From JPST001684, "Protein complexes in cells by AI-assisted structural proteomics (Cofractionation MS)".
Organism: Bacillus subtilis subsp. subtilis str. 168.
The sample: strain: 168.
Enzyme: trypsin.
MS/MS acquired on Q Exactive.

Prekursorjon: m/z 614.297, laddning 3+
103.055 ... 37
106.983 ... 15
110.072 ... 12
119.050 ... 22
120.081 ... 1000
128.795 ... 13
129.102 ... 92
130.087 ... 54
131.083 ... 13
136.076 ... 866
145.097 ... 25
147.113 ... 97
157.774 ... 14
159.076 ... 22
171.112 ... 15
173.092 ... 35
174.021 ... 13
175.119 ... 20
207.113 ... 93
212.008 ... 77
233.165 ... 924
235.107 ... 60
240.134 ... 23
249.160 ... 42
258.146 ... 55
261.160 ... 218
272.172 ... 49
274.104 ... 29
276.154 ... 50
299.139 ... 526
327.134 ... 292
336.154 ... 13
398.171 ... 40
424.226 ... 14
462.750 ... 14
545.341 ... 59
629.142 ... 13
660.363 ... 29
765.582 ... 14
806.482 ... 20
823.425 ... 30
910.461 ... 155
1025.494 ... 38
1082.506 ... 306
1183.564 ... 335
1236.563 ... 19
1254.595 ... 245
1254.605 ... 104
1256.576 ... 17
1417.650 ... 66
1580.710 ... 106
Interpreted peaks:
m/z 147.113: y1
m/z 276.154: y2
m/z 545.341: y4
m/z 660.363: y5
m/z 823.425: y6
m/z 910.461: y7
m/z 1025.494: y8
m/z 1082.506: y9
m/z 1183.564: y10
m/z 1254.595: y11
m/z 1417.650: y12
m/z 1580.710: y13
m/z 261.160: b2
m/z 424.226: b3
m/z 129.102: y1-H2O
m/z 130.087: y1-NH3
m/z 258.146: y2-H2O
m/z 1236.563: y11-H2O
m/z 233.165: a2
m/z 131.083: int. TG-CO
m/z 145.097: int. AT-CO
m/z 159.076: int. TG
m/z 173.092: int. AT
m/z 207.113: int. YA-CO
m/z 235.107: int. YA
m/z 274.104: int. TGD
m/z 299.139: int. YY-CO
m/z 327.134: int. YY
m/z 336.154: int. YAT
m/z 398.171: int. YYA
m/z 120.081: immonium F
m/z 136.076: immonium Y
Hits:
1. FIYYATGDSYDRIEK 99%
Modifications: none; Theoretical neutral mass: 1839.8679 Da; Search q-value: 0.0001; Source protein: Chaperone protein HtpG (htpG, P46208); Protein's organism: Bacillus subtilis; Observed mass: 1839.869 Da; Order taken from the database: F1-I2, R12-I13